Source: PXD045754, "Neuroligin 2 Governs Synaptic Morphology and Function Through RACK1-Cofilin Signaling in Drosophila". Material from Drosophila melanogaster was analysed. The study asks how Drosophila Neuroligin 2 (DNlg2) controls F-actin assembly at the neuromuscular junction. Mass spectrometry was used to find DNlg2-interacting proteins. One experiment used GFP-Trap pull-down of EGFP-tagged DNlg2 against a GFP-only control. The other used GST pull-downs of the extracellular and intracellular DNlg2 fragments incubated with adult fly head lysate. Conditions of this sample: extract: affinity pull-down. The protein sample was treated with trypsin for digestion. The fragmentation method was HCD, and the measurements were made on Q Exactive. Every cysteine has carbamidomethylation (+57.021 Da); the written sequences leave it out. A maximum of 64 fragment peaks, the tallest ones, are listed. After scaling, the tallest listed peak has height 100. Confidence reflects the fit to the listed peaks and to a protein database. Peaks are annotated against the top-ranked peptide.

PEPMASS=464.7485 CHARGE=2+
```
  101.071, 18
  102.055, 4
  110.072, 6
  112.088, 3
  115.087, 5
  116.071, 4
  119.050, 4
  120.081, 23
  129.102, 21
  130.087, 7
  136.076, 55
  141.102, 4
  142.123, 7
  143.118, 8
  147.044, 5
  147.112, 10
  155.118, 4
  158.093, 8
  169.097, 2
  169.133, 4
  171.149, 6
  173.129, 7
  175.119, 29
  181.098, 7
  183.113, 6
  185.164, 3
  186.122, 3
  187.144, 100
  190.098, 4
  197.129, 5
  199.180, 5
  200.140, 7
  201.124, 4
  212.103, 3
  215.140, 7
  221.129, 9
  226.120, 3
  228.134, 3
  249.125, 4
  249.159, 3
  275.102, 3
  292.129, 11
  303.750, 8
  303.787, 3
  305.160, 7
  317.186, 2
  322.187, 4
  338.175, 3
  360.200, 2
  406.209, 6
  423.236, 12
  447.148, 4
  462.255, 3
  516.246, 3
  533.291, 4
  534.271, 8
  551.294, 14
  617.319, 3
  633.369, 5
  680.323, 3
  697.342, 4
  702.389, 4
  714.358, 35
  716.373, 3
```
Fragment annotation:
mz,ion
175.119,y_1 +R
322.187,y_2 +F
423.236,y_3 +T
551.294,y_4 +Q
714.358,y_5 +Y
215.140,b_2 +TL
158.093,y_1-NH3
305.160,y_2-NH3
406.209,y_3-NH3
534.271,y_4-NH3
197.129,b_2-H2O
187.144,a_2
221.129,int(TF-CO)
249.125,int(TF)
292.129,int(YQ)
101.071,Q immonium
112.088,R-NH3 immonium
120.081,F immonium
136.076,Y immonium
Best match: TLYQTFR
Est. probability: 99%
Modifications: none | Elemental formula: C43H65N11O12 | Calculated monoisotopic mass: 927.4814 Da | Precursor mass error: +1.1 ppm | Explained intensity: 63% | Measured neutral mass: 927.482 Da | Order not fixed by the main ion series: T1-L2